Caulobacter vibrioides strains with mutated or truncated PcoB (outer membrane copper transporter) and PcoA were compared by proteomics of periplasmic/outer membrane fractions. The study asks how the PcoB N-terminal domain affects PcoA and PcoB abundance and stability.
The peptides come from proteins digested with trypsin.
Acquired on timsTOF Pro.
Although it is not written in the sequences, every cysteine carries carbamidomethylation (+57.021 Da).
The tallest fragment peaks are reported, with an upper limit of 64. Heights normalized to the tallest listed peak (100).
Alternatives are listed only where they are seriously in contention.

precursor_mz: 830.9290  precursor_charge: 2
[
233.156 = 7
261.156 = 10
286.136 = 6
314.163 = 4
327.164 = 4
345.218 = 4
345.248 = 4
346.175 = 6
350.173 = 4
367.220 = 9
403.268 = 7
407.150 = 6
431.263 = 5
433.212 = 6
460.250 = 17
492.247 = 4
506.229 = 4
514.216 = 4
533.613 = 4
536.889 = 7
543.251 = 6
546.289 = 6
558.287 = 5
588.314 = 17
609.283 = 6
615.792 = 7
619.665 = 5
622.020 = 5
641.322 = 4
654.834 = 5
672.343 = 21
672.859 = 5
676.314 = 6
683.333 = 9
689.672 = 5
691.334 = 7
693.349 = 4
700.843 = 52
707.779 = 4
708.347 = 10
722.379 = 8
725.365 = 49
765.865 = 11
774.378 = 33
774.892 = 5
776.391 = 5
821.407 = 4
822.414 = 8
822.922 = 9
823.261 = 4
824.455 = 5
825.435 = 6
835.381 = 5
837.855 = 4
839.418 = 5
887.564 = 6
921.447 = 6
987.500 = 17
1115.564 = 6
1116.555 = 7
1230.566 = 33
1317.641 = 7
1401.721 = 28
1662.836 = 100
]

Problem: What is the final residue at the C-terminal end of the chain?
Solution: It is arginine (R).

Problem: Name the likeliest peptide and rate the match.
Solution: IFGLDQYVHQDVAR [very strong, 99%]

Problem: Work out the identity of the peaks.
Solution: [(261.156, "b2"), (286.136, "int GLD"), (345.218, "y3"), (403.268, "a4"), (431.263, "b4"), (460.250, "y4"), (546.289, "b5"), (558.287, "y9(2+)"), (588.314, "y5"), (615.792, "y10(2+)"), (672.343, "y11(2+)"), (700.843, "y12(2+)"), (708.347, "b12(2+)"), (725.365, "y6"), (765.865, "y13-NH3(2+)"), (774.378, "y13(2+)"), (822.414, "precursor-NH3(2+)"), (822.922, "precursor-NH3(2+) M+1"), (987.500, "y8"), (1115.564, "y9"), (1230.566, "y10")]

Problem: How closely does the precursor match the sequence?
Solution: That is an error of +3.9 ppm, since the calculated m/z is 830.9257.

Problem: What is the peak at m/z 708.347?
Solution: The signal at m/z 708.347 corresponds to b12(2+), namely the first 12 residues (IFGLDQYVHQDV), charge 2+.

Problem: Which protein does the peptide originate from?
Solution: Carboxymethylenebutenolidase (CCNA_00511, A0A0H3C611), residues 37 to 50.